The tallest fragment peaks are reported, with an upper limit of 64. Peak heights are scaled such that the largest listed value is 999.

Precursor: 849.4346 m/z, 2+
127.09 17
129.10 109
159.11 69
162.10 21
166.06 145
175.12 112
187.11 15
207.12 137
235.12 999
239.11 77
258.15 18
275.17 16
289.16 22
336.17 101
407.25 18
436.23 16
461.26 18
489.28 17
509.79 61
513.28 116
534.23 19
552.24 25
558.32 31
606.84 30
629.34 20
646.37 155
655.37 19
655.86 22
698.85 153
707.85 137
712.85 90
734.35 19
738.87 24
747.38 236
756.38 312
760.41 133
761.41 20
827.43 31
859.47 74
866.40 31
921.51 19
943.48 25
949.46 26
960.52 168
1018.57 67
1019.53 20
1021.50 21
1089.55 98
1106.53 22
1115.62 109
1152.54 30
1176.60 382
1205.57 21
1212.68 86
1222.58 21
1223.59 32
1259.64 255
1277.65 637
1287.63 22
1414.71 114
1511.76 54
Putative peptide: SVPHTSETVNPIFNR (prob. 99%)
Modified residues: none
Calculated mass: 1696.8533 Da
Precursor mass error: +0.8 ppm
Share of listed intensity explained: 76%
Cleavages seen: 12 of 14
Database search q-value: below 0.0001
Measured neutral mass: 1696.855 Da
Stretches of unproven order: S1-V2, P11-I12
Annotated peaks: a2 159.11, y1 175.12, b2 187.11, internal-PH-CO 207.12, internal-PH 235.12, internal-HT 239.11, y2 289.16, internal-PHT 336.17, y3 436.23, internal-PHTSE 552.24, y5-NH3 629.34, y5 646.37, y12-H2O²⁺ 698.85, y12²⁺ 707.85, y13-H2O²⁺ 747.38, y13²⁺ 756.38, y6 760.41, y7 859.47, y8 960.52, y9 1089.55, y10 1176.60, y11-H2O 1259.64, y11 1277.65, y12 1414.71, y13 1511.76

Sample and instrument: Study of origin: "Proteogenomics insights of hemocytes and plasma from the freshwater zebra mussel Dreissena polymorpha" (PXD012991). The sample analysed here came from Dreissena polymorpha. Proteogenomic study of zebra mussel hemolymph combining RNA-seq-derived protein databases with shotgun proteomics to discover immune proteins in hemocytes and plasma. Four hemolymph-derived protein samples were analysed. The proteins were cleaved with trypsin. Measured on Q Exactive.